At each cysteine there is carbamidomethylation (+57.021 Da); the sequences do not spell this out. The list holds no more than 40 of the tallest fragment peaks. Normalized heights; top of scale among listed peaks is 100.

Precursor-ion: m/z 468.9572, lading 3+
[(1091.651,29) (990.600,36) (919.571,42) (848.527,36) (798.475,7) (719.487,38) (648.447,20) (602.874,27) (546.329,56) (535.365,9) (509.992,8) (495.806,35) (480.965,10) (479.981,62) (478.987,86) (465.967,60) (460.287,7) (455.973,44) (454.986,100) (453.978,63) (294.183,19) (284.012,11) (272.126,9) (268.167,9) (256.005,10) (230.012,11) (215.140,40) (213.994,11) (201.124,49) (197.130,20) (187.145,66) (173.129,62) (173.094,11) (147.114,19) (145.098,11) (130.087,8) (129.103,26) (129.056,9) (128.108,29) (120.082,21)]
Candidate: VTLTAAEALKLFK (prob. 99%)
Chemical formula: C66H113N15O18; Bond coverage: 10 of 12; Protein's organism: Homo sapiens; Observed mass: 1403.850 Da; Order not shown by the fragments: V1-T2, K10-L11
Ions assigned:
int TL-CO 187.145
a2 173.129
y10^2 546.329
b2 201.124
y8 919.571
int TL 215.140
y6 719.487
y9 990.600
y7 848.527
y9^2 495.806
y10 1091.651
y11^2 602.874
y1-H2O 129.103
imm F 120.082
y5 648.447
int TL-H2O 197.130
y2 294.183
y1 147.114
int TA-CO 145.098
int TA 173.094
y4 535.365
int AAE 272.126
y1-NH3 130.087
y8^2 460.287

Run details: This one is from Homo sapiens. Protein cleavage by trypsin. How were the ions fragmented? By HCD.